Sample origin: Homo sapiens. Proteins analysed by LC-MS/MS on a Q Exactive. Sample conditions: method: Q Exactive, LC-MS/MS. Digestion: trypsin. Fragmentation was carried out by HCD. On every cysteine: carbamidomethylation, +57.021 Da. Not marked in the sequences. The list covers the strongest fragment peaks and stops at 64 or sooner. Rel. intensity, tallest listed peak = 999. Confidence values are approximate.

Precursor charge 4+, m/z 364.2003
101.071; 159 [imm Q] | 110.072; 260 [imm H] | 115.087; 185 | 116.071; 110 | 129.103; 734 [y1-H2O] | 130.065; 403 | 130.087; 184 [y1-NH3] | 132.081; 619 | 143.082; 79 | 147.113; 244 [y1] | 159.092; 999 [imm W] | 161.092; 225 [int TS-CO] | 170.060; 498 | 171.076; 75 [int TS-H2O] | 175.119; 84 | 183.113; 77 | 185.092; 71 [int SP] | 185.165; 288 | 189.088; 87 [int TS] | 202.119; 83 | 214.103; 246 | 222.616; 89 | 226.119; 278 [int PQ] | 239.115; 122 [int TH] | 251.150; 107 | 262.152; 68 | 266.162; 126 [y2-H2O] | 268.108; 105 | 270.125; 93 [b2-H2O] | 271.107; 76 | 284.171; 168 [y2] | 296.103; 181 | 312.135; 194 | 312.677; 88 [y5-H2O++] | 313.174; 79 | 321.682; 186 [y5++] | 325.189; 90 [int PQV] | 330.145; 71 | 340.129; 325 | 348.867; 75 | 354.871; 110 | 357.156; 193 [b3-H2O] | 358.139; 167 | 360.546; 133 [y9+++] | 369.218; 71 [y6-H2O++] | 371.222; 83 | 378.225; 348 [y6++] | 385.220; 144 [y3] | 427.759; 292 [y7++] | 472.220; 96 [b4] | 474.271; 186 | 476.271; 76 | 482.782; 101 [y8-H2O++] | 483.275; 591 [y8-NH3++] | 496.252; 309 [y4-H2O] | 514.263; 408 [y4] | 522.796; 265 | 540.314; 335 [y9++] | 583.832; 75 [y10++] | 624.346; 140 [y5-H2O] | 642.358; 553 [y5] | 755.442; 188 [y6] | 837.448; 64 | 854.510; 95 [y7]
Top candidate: WTSPQVIKETHK
Est. probability: 0.99
Modified residues: none | Monoisotopic mass: 1452.7725 Da | Error: -0.3 ppm | Intensity explained: 62% | Bonds covered: 10 of 11 | Organism: Homo sapiens | Precursor neutral mass: 1452.772 Da | Residues the ladder does not order: W1-T2